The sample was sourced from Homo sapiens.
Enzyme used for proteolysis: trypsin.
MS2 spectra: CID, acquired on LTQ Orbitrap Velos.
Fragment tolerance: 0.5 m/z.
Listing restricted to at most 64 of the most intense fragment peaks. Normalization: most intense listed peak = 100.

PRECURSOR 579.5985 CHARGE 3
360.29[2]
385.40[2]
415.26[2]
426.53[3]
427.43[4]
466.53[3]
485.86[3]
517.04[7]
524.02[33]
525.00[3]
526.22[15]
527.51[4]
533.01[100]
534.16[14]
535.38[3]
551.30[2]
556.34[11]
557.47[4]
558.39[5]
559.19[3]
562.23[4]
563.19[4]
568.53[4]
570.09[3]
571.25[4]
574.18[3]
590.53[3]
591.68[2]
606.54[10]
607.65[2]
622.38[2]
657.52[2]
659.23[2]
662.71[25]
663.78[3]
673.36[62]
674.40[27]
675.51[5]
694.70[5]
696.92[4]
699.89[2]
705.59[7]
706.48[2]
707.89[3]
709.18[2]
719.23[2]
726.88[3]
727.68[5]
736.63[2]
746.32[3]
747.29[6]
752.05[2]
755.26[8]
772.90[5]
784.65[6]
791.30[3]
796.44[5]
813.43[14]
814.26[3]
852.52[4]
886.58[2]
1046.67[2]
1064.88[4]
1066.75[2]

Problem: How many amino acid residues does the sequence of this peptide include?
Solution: The peptide has 15 residues.

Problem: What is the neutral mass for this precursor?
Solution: The m/z less the proton mass (1.00728), all multiplied by 3, is 1735.774 Da.

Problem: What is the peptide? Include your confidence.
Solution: HQPYFPDM(+15.99)DSSAVVK (confidence 99%)

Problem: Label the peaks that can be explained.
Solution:
m/z 533.01: y10++
m/z 673.36: b5
m/z 524.02: y10-H2O++
m/z 674.40: b5 M+1
m/z 526.22: b4
m/z 606.54: y11++
m/z 705.59: y7
m/z 852.52: y8
m/z 696.92: b12++
m/z 590.53: y6
m/z 706.48: y7 M+1
m/z 736.63: y13++

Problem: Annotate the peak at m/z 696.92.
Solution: What appears at m/z 696.92 is b12++, namely the first 12 residues (HQPYFPDMDSSA), charge 2+.

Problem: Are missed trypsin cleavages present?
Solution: No missed sites.